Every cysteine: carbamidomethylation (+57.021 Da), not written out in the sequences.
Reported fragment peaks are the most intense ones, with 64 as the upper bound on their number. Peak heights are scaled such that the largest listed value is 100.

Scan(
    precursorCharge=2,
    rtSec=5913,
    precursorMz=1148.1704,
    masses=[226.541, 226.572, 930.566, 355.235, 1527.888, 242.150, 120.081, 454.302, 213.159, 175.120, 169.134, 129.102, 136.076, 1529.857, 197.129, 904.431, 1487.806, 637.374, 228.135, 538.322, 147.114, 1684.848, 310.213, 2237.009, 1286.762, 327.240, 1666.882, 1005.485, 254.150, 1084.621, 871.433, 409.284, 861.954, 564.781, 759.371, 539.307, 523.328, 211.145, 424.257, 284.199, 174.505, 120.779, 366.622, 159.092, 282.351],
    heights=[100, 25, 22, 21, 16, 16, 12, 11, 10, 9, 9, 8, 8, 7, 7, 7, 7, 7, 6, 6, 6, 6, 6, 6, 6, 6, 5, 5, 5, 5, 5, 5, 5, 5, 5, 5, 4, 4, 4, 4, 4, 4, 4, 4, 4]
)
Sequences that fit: {"AAVLVISNPVNSTVPIVVEVFK": "highly likely, 90%"}
Modified residues: none | Elemental formula: C107H179N25O30 | Precursor error: +0.6 ppm | Explained intensity: 32% | Bonds covered: 6 of 21 | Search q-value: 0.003 | Measured neutral mass: 2294.326 Da | Order not shown by the fragments: A1-V3, I6-N8, P9-V14, P15-F21
Annotated peaks:
immonium F	120.081
y1-H2O	129.102
y1	147.114
b3	242.150
internal-AVL	284.199
internal-VPI	310.213
a4	327.240
b4	355.235
internal-VPIV	409.284
b5	454.302
internal-PIVVE	538.322
y8	930.566
y14	1527.888

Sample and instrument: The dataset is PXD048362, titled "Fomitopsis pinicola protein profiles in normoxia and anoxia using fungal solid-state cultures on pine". Taxonomy: Fomitopsis pinicola. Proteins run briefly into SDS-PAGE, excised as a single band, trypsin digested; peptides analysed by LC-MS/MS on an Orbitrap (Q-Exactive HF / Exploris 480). Peptides were produced with trypsin as the protease. For these measurements the instrument was Orbitrap Exploris 480.